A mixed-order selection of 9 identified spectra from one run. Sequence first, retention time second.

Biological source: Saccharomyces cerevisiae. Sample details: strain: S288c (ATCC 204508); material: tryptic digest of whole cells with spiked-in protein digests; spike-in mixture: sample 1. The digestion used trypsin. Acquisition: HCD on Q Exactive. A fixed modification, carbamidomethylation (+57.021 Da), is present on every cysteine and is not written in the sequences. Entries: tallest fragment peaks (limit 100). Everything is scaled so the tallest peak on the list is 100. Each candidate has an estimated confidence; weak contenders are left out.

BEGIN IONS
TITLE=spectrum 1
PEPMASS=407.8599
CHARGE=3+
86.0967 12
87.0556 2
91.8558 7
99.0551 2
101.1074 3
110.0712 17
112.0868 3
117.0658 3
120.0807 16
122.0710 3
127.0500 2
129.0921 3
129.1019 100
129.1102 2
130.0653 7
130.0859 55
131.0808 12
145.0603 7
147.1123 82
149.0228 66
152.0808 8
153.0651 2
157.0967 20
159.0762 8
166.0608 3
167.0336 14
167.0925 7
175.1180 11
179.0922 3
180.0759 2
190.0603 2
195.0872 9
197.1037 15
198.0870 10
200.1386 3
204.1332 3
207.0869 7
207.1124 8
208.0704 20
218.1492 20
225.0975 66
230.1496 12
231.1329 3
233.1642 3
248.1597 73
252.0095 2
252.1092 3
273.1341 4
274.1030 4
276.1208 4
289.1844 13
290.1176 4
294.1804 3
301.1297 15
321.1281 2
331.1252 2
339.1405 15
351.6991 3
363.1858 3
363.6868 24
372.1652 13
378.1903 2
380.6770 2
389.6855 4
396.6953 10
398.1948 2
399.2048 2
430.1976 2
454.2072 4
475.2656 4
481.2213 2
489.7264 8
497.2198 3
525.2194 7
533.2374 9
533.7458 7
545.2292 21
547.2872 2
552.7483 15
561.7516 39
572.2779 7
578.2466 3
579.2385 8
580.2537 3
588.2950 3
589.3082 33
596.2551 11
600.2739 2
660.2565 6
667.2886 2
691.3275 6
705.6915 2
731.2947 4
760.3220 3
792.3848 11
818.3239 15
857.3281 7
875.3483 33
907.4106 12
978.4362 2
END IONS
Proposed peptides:
- VGSADTGRDDTK (prob. 99%)
Ions assigned:
mz,ion
101.1074,imm K
112.0868,imm R-17
117.0658,internal GS-28
127.0500,internal GS-18
129.1019,a2
130.0859,y1-17
131.0808,internal SA-28
145.0603,internal GS
147.1123,y1
157.0967,b2
159.0762,internal SA
230.1496,y2-18
231.1329,y2-17
248.1597,y2
274.1030,internal SAD
331.1252,internal GSAD
363.1858,y3
396.6953,y7(2+)
430.1976,b5
454.2072,y8(2+)
489.7264,y9(2+)
533.2374,y10(2+)
552.7483,y11-18(2+)
561.7516,y11(2+)
691.3275,y6
792.3848,y7
907.4106,y8
978.4362,y9
Recorded at 11.1 min

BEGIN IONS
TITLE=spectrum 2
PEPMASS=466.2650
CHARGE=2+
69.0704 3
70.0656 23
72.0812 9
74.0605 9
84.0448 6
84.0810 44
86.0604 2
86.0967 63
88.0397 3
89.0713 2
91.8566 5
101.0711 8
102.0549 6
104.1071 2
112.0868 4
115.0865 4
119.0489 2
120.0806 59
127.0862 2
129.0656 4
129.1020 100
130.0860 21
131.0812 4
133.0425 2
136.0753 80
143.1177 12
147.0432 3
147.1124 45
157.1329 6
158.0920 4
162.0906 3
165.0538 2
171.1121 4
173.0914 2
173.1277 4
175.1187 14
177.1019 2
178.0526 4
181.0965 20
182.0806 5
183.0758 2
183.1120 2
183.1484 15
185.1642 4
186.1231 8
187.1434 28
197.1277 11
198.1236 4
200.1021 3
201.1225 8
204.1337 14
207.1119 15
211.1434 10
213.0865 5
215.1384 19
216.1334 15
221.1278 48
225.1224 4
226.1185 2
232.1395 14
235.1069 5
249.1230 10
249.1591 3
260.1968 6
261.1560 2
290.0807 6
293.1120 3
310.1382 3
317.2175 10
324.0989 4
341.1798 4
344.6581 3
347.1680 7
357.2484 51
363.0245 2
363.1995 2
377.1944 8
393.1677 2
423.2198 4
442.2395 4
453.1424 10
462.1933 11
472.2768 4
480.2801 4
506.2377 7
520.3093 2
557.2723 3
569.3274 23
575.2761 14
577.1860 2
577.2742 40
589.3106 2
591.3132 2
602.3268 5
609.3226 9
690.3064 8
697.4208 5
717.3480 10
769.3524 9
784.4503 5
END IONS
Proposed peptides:
- FSKPDPLK (prob. 99%)
Ions assigned:
mz,ion
70.0656,imm P
84.0810,imm K-17
86.0967,imm L/I
88.0397,imm D
120.0806,imm F
129.1020,y1-18
130.0860,y1-17
147.1124,y1
207.1119,a2
235.1069,b2
260.1968,y2
310.1382,internal PDP
341.1798,internal KPD
357.2484,y3
363.1995,b3
423.2198,internal PDPL
442.2395,b4-18
472.2768,y4
557.2723,b5-18
569.3274,y5
575.2761,b5
697.4208,y6
784.4503,y7
Recorded at 37.1 min

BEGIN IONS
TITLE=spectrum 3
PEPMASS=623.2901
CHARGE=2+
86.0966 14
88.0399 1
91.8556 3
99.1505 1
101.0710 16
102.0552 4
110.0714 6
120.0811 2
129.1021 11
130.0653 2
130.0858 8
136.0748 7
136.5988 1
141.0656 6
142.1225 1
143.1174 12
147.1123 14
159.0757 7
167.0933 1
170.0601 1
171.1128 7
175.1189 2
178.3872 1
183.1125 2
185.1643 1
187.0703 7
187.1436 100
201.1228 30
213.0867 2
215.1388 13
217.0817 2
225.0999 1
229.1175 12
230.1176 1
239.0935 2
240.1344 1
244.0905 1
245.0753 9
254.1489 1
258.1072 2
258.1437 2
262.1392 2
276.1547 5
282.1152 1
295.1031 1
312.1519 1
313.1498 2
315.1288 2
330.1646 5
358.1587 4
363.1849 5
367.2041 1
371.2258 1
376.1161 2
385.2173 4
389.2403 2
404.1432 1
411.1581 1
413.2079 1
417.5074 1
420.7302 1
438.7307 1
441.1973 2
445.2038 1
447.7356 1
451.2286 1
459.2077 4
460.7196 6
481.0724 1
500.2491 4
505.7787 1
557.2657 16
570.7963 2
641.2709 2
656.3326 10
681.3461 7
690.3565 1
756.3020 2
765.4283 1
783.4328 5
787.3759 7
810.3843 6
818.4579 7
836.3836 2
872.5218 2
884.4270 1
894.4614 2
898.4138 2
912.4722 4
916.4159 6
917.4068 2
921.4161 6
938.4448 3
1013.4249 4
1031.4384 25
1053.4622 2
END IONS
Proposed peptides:
- TIDEMVGHSEK (prob. 99%)
Ions assigned:
mz,ion
86.0966,imm L/I
88.0399,imm D
102.0552,imm E
110.0714,imm H
129.1021,y1-18
130.0858,y1-17
147.1123,y1
187.1436,a2
201.1228,internal ID-28
215.1388,b2
217.0817,internal SE
229.1175,internal ID
245.0753,internal DE
258.1437,y2-18
276.1547,y2
312.1519,b3-18
330.1646,b3
358.1587,internal IDE
363.1849,y3
376.1161,internal DEM
411.1581,internal GHSE
441.1973,b4-18
459.2077,b4
500.2491,y4
557.2657,y5
656.3326,y6
787.3759,y7
898.4138,y8-18
916.4159,y8
1013.4249,y9-18
1031.4384,y9
Recorded at 34.1 min

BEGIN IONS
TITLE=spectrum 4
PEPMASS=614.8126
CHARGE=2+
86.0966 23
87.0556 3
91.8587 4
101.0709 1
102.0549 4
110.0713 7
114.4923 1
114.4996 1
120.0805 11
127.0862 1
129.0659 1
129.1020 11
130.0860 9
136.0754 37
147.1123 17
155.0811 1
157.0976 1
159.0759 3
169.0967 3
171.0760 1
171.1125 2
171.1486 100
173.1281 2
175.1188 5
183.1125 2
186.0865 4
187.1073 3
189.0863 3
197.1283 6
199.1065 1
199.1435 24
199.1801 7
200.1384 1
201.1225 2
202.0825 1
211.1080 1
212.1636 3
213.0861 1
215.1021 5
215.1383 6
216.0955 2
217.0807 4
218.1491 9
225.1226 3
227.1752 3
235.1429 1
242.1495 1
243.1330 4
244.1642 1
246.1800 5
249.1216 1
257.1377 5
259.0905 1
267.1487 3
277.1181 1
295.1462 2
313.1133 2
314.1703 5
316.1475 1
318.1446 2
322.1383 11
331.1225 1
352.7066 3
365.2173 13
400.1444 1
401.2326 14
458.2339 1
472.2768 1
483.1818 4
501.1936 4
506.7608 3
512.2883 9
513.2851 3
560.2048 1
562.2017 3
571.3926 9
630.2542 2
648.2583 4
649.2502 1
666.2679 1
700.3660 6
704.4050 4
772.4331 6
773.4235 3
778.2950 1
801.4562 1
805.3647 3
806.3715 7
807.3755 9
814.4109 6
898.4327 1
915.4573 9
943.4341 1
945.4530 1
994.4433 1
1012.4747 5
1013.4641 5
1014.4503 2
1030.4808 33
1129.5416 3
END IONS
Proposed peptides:
- VVDTNSTFFAK (prob. 99%)
Ions assigned:
mz,ion
87.0556,imm N
120.0805,imm F
129.1020,y1-18
130.0860,y1-17
147.1123,y1
171.0760,internal ST-18
171.1486,a2
187.1073,internal VD-28
189.0863,internal ST
199.1435,b2
200.1384,y2-18
201.1225,y2-17
202.0825,internal NS
215.1021,internal VD
216.0955,internal TN
217.0807,internal DT
218.1491,y2
249.1216,internal TF
313.1133,internal DTN-18
314.1703,b3
316.1475,internal VDT
331.1225,internal DTN
365.2173,y3
458.2339,y8(2+)
512.2883,y4
700.3660,y6
814.4109,y7
898.4327,y8-17
915.4573,y8
994.4433,b9-17
1012.4747,y9-18
1013.4641,y9-17
1030.4808,y9
1129.5416,y10
Recorded at 57.1 min

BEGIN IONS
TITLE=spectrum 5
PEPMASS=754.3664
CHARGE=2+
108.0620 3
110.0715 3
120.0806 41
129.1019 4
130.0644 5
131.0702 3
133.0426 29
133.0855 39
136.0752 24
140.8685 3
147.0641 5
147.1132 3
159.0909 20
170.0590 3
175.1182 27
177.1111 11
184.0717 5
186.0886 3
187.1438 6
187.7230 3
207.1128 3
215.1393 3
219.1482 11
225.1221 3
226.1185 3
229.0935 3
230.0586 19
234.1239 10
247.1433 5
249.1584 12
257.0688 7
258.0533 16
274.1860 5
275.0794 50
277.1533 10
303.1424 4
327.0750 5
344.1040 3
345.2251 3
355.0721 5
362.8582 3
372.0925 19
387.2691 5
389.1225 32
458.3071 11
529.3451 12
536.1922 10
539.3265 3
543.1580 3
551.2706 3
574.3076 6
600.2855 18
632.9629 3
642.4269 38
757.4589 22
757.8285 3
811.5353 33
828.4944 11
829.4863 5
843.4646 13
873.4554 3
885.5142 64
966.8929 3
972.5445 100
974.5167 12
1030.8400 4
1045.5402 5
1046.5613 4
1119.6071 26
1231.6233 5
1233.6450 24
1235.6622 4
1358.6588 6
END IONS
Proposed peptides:
- CNNFSGADLAALVR (prob. 99%)
Ions assigned:
mz,ion
120.0806,imm F
133.0426,a1
175.1182,y1
229.0935,internal NN
257.0688,b2-18
258.0533,b2-17
274.1860,y2
275.0794,b2
372.0925,b3-17
387.2691,y3
389.1225,b3
458.3071,y4
529.3451,y5
536.1922,b4
642.4269,y6
757.4589,y7
828.4944,y8
885.5142,y9
972.5445,y10
1119.6071,y11
1233.6450,y12
Recorded at 83.6 min

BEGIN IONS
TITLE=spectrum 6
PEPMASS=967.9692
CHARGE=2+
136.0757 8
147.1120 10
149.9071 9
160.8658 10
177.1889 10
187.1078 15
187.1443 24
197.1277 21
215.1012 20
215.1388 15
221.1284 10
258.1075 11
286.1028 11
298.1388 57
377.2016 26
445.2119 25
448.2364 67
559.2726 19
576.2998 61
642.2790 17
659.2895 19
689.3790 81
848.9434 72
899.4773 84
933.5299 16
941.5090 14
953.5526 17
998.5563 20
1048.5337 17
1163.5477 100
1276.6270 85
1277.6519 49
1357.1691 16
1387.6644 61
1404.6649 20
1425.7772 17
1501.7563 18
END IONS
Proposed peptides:
- ITSDNQLDDMILQATEK (prob. 99%)
Ions assigned:
mz,ion
147.1120,y1
187.1443,a2
197.1277,b2-18
215.1388,b2
377.2016,y3
448.2364,y4
559.2726,y5-17
576.2998,y5
642.2790,b6-17
659.2895,b6
689.3790,y6
1048.5337,y9
1163.5477,y10
1276.6270,y11
1387.6644,y12-17
Recorded at 89.5 min

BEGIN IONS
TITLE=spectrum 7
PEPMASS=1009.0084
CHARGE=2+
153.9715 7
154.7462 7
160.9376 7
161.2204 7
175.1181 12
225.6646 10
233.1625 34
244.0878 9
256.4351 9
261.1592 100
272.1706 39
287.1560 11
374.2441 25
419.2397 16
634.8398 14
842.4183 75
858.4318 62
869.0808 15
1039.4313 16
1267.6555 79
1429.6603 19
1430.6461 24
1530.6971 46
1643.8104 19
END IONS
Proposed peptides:
- LFILTSNNNGTPYYFPR (prob. 99%)
Ions assigned:
mz,ion
175.1181,y1
233.1625,a2
261.1592,b2
272.1706,y2
374.2441,b3
419.2397,y3
842.4183,y6
1429.6603,y12
1530.6971,y13
Recorded at 95.7 min

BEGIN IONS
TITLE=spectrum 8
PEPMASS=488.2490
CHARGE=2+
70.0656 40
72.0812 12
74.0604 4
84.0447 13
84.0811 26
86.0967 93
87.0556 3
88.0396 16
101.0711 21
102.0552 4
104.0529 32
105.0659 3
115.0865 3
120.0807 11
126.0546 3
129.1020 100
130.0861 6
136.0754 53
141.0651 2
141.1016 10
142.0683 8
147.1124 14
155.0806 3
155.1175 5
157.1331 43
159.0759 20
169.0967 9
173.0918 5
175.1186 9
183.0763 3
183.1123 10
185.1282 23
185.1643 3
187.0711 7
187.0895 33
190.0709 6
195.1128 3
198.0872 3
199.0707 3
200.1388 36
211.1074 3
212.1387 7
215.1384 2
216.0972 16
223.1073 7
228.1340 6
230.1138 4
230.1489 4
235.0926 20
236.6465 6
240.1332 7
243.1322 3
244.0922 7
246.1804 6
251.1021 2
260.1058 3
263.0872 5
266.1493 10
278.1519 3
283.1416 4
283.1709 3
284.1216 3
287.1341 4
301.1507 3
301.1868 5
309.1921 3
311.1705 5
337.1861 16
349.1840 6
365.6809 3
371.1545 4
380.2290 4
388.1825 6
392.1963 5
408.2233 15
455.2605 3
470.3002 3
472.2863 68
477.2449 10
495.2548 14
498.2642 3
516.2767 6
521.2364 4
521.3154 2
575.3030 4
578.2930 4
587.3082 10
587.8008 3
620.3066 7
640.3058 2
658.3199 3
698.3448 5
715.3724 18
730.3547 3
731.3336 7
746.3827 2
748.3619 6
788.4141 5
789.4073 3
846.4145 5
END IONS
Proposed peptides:
- NLQVENMK (prob. 99%)
Ions assigned:
mz,ion
72.0812,imm V
84.0447,imm E-18
84.0811,imm K-17
86.0967,imm L/I
87.0556,a1
101.0711,imm Q
102.0552,imm E
104.0529,imm M
129.1020,y1-18
130.0861,y1-17
147.1124,y1
200.1388,a2
211.1074,b2-17
228.1340,b2
278.1519,y2
365.6809,y6-18(2+)
392.1963,y3
455.2605,b4
521.2364,y4
620.3066,y5
698.3448,b6
730.3547,y6-18
731.3336,y6-17
748.3619,y6
Recorded at 39.4 min

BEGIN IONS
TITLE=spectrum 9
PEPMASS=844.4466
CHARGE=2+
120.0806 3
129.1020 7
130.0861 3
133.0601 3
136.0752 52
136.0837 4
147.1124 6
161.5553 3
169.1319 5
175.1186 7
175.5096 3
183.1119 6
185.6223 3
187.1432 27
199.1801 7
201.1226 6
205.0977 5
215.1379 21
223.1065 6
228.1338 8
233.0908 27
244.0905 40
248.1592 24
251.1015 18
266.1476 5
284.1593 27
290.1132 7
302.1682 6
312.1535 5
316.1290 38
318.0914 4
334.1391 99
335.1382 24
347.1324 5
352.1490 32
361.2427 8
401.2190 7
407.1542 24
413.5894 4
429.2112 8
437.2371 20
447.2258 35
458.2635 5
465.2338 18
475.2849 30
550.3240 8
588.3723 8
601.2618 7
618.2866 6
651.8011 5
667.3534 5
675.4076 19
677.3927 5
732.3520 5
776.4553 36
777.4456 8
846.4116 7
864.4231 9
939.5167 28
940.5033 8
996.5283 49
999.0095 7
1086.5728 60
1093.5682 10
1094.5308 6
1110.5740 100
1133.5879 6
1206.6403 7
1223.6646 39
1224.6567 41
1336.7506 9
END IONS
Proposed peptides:
- YSTLINGYTSLNITK (prob. 99%)
Ions assigned:
mz,ion
129.1020,y1-18
130.0861,y1-17
136.0752,imm Y
147.1124,y1
183.1119,internal SL-18
187.1432,internal TL-28
201.1226,internal SL
215.1379,internal TL
223.1065,a2
228.1338,internal IN
233.0908,b2-18
248.1592,y2
251.1015,b2
284.1593,internal STL-18
302.1682,internal STL
334.1391,b3-18
352.1490,b3
361.2427,y3
437.2371,a4
447.2258,b4-18
458.2635,y4-17
465.2338,b4
475.2849,y4
588.3723,y5
675.4076,y6
732.3520,b7-17
776.4553,y7
939.5167,y8
996.5283,y9
1110.5740,y10
1206.6403,y11-17
1223.6646,y11
1336.7506,y12
Recorded at 80.3 min